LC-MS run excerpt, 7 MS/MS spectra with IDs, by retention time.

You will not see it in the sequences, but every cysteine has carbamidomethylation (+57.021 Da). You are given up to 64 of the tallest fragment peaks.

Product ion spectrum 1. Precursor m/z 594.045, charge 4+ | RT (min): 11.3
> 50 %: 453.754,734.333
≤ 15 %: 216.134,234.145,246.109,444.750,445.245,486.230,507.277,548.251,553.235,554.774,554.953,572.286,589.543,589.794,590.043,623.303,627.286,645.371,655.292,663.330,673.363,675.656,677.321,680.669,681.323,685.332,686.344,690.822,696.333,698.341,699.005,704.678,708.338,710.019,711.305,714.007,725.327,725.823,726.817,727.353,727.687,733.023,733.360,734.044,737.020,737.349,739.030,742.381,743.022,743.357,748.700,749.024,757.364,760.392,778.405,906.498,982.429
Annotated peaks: 216.134 [y2-H2O] | 234.145 [y2] | 246.109 [b3] | 444.750 [y8-H2O++] | 445.245 [y8-NH3++] | 453.754 [y8++] | 486.230 [int. DRDV] | 507.277 [y5] | 554.953 [y14+++] | 572.286 [y21++++] | 589.543 [prec-H2O++++] | 589.794 [prec-H2O++++ iso1] | 590.043 [prec-H2O++++ iso2] | 627.286 [b12++] | 686.344 [y18+++] | 710.019 [y19+++] | 711.305 [b8] | 714.007 [b20+++] | 725.327 [b14-H2O++] | 725.823 [b14-NH3++] | 734.333 [b14++] | 739.030 [y20+++] | 743.022 [b21+++] | 743.357 [b21+++ iso1] | 760.392 [y7-H2O] | 778.405 [y7] | 906.498 [y8] | 982.429 [b10]
First choice: SASAAAHDRDRDVDKRDSSVSK - 99%
Matched intensity: 77% | Order not fixed by the main ion series: A5-D8, R9-D10, R11-D12, V13-D14, R16-D17, S18-V20

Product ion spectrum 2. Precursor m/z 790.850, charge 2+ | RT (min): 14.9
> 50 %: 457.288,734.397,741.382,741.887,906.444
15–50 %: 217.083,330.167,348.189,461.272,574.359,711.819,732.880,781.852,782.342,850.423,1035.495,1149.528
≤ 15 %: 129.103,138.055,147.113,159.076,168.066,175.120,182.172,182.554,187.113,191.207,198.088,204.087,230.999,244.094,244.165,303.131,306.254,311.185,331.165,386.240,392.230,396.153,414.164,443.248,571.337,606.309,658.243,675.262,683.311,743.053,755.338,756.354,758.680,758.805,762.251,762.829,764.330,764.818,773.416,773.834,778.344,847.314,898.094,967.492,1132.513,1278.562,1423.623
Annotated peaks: 129.103 [y1-H2O] | 147.113 [y1] | 159.076 [b2] | 198.088 [b3-H2O] | 217.083 [int. SE] | 244.094 [int. EN] | 303.131 [b4] | 311.185 [int. PGR] | 414.164 [b5-H2O] | 457.288 [y4] | 571.337 [y5] | 658.243 [b7-NH3] | 675.262 [b7] | 683.311 [y12++] | 711.819 [y13++] | 734.397 [y6] | 755.338 [y14++] | 781.852 [prec-H2O++] | 782.342 [prec-NH3++] | 847.314 [b9] | 906.444 [y8] | 1035.495 [y9] | 1132.513 [y10-NH3] | 1149.528 [y10] | 1278.562 [y11]
First choice: ASGSENEGDYNPGRK - 99%
Matched intensity: 49% | Order not fixed by the main ion series: G8-D9, P12-R14

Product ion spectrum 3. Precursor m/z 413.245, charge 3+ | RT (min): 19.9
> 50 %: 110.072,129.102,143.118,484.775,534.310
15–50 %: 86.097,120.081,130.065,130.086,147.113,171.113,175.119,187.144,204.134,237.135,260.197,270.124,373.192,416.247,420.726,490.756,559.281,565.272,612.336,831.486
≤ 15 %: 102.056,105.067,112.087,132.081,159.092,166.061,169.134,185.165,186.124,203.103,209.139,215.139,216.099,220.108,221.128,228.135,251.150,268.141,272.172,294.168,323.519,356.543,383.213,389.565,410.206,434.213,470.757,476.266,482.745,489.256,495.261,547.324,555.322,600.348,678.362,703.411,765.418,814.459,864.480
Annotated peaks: 110.072 [H immonium] | 112.087 [R-NH3 immonium] | 120.081 [F immonium] | 129.102 [y1-H2O] | 130.086 [y1-NH3] | 143.118 [a2] | 147.113 [y1] | 171.113 [b2] | 186.124 [y2-H2O] | 204.134 [y2] | 209.139 [int. VH-CO] | 237.135 [int. VH] | 323.519 [y8+++] | 356.543 [y9+++] | 389.565 [y10+++] | 416.247 [y7++] | 476.266 [y8-NH3++] | 484.775 [y8++] | 534.310 [y9++] | 547.324 [y5] | 814.459 [y7-NH3] | 831.486 [y7]
First choice: AVVHQRPFVGK - 99%
Matched intensity: 55% | Order not fixed by the main ion series: Q5-R6, P7-V9

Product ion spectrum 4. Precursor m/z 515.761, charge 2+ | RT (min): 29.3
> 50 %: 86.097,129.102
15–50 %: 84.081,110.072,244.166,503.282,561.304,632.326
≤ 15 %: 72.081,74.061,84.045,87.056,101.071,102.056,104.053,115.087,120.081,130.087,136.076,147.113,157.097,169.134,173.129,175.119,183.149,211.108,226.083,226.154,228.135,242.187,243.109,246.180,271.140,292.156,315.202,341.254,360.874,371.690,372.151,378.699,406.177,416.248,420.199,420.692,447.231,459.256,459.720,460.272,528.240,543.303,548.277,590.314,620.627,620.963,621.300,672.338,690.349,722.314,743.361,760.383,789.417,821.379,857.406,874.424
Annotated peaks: 74.061 [T immonium] | 84.045 [E-H2O immonium] | 84.081 [K-NH3 immonium] | 86.097 [L/I immonium] | 87.056 [N immonium] | 101.071 [Q immonium] | 102.056 [E immonium] | 129.102 [a1] | 130.087 [y1-NH3] | 147.113 [y1] | 157.097 [b1] | 226.154 [y2-H2O] | 243.109 [int. NQ] | 244.166 [y2] | 271.140 [b2] | 315.202 [y3] | 371.690 [y7-H2O++] | 372.151 [int. NQE] | 416.248 [y4] | 503.282 [y5] | 528.240 [b4] | 632.326 [y6] | 743.361 [y7-NH3] | 760.383 [y7] | 857.406 [y8-NH3] | 874.424 [y8]
First choice: (carb)-LNQESTAPK - 99%
Matched intensity: 66% | Order not fixed by the main ion series: none

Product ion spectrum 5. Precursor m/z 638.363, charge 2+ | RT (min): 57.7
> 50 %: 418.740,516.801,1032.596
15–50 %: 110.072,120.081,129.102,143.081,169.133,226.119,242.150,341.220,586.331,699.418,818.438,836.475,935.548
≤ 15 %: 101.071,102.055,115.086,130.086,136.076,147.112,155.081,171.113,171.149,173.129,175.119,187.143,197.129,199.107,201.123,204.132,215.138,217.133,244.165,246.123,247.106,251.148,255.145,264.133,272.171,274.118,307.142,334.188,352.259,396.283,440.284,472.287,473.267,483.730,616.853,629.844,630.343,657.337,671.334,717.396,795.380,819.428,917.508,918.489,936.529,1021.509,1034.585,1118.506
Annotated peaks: 110.072 [H immonium] | 169.133 [int. PV-CO] | 173.129 [int. SL-CO] | 175.119 [y1] | 197.129 [int. PV] | 201.123 [int. SL] | 226.119 [b2-H2O] | 251.148 [int. HL] | 255.145 [y2-NH3] | 272.171 [y2] | 334.188 [int. PVH] | 418.740 [y7++] | 472.287 [y4] | 516.801 [y9++] | 586.331 [y5] | 629.844 [prec-NH3++] | 699.418 [y6] | 836.475 [y7] | 935.548 [y8] | 1032.596 [y9]
First choice: (carb)-SIPVHLNSLPR - 99%
Matched intensity: 54% | Order not fixed by the main ion series: S1-I2, S8-L9

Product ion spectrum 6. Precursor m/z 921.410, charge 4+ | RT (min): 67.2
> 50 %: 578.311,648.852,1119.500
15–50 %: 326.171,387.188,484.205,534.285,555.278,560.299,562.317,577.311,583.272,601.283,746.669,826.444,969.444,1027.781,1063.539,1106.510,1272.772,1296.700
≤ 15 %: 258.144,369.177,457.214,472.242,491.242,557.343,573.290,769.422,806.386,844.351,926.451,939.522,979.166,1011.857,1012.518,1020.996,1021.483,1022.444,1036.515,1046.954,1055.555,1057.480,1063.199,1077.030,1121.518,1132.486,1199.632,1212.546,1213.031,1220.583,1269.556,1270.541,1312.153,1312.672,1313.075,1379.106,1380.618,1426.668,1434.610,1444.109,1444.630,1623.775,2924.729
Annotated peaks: 258.144 [b2] | 326.171 [int. PVE] | 369.177 [b3-H2O] | 387.188 [b3] | 457.214 [int. PVEM] | 472.242 [int. KEDV] | 484.205 [b4-H2O] | 560.299 [y4-NH3] | 573.290 [a5] | 577.311 [y4] | 578.311 [y4 iso1] | 583.272 [b5-H2O] | 601.283 [b5] | 746.669 [y17+++] | 806.386 [y6] | 926.451 [b8] | 969.444 [y7] | 1027.781 [y25+++] | 1057.480 [b9] | 1106.510 [y8] | 1119.500 [y17++] | 1212.546 [y19++] | 1269.556 [y20++] | 1313.075 [y21++] | 1434.610 [y23-NH3++] | 1444.630 [b13] | 1623.775 [y12]
First choice: EKEDVPVEMSNGEPGCHYFEQLHYNDMWLK selected as M+1 - 90%
Matched intensity: 53% | Order not fixed by the main ion series: E1-K2, D4-V5, P6-E8, G12-E13, P14-Y18, F19-L22, N25-D26, M27-K30

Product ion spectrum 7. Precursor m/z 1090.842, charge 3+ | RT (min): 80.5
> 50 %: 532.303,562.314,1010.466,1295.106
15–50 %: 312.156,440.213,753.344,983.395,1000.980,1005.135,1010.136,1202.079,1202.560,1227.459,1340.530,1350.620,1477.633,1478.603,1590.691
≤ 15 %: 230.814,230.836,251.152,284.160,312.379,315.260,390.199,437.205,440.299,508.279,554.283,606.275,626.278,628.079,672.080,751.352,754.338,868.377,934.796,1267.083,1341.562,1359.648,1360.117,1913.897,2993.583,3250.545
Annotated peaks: 251.152 [int. LH] | 312.156 [int. PDV] | 390.199 [y3] | 437.205 [b4-H2O] | 440.213 [int. PDVQ] | 554.283 [b5] | 606.275 [y5] | 626.278 [int. PDVQGE] | 753.344 [y6] | 868.377 [y7] | 983.395 [y8] | 1000.980 [y17++] | 1010.136 [y27+++] | 1010.466 [y27+++ iso1] | 1202.079 [b22++] | 1227.459 [y10] | 1295.106 [y23++] | 1340.530 [y11] | 1350.620 [y24-NH3++] | 1477.633 [y12] | 1590.691 [y13] | 1913.897 [y16]
First choice: ELPDVQGESDSISPLLLHLEDDDFSENEK - 90%
Matched intensity: 62% | Order not fixed by the main ion series: E1-L2, P3-V5, G7-I12, P14-L16, E20-D21, S25-E26, N27-K29

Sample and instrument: The sample analysed here came from Homo sapiens. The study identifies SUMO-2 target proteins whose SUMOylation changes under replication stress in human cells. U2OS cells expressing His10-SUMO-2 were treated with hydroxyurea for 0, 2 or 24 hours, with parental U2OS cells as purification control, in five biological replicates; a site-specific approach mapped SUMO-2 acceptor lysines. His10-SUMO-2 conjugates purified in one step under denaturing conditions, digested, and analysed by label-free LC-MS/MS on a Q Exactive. Peptides were generated by digestion with trypsin. Fragmentation: HCD.